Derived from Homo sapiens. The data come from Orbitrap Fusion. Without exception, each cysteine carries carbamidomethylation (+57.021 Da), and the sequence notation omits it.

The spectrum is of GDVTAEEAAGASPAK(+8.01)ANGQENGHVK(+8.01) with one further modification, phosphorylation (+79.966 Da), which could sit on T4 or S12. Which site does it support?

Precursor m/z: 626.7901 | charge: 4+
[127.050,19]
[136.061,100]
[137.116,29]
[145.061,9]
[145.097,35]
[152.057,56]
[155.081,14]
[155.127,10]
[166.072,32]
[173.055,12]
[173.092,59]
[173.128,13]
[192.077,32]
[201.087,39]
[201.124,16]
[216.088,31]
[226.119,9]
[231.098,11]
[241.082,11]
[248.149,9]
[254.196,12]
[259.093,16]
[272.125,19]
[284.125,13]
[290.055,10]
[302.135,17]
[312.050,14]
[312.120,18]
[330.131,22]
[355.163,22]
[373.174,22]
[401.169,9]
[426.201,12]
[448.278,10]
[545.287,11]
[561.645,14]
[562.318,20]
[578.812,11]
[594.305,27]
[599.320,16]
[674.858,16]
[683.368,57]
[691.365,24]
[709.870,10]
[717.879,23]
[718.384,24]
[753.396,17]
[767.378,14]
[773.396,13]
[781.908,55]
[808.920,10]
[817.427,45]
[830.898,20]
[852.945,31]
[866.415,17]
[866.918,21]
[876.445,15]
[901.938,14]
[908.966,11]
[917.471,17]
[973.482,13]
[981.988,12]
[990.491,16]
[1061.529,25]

S12 fits b4 at 373.174, y16^2 at 830.898 and y17^2 at 866.415; the alternative, T4, fails to. S12 bears the modification, and the peptide is GDVTAEEAAGAS(+79.97)PAK(+8.01)ANGQENGHVK(+8.01).

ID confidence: secure
Fragment assignments:
* 137.12 = y1-18
* 145.06 = a2
* 145.10 = internal-TA-28
* 155.08 = internal-TA-18
* 155.13 = y1
* 173.06 = b2
* 173.09 = internal-TA
* 173.13 = internal-VT-28
* 201.09 = internal-AE
* 201.12 = internal-VT
* 231.10 = internal-EE-28
* 241.08 = internal-EE-18
* 254.20 = y2
* 259.09 = internal-EE
* 272.13 = b3
* 284.13 = internal-TAE-18
* 302.14 = internal-TAE
* 312.12 = internal-AEE-18
* 330.13 = internal-AEE
* 355.16 = b4-18
* 373.17 = b4
* 401.17 = internal-AEEA
* 426.20 = b5-18
* 448.28 = y4
* 562.32 = y5
* 599.32 = y11^2
* 674.86 = y13-17^2
* 683.37 = y13^2
* 691.37 = y6
* 717.88 = y14-98^2
* 718.38 = y14-98^2 isotope
* 753.40 = y15-98^2
* 781.91 = y16-98^2
* 817.43 = y17-98^2
* 830.90 = y16^2
* 852.95 = y18-98^2
* 866.42 = y17^2
* 866.92 = y17^2 isotope
* 876.45 = y8
* 901.94 = y18^2
* 917.47 = y19-98^2
* 981.99 = y20-98^2
* 990.49 = y9
* 1061.53 = y10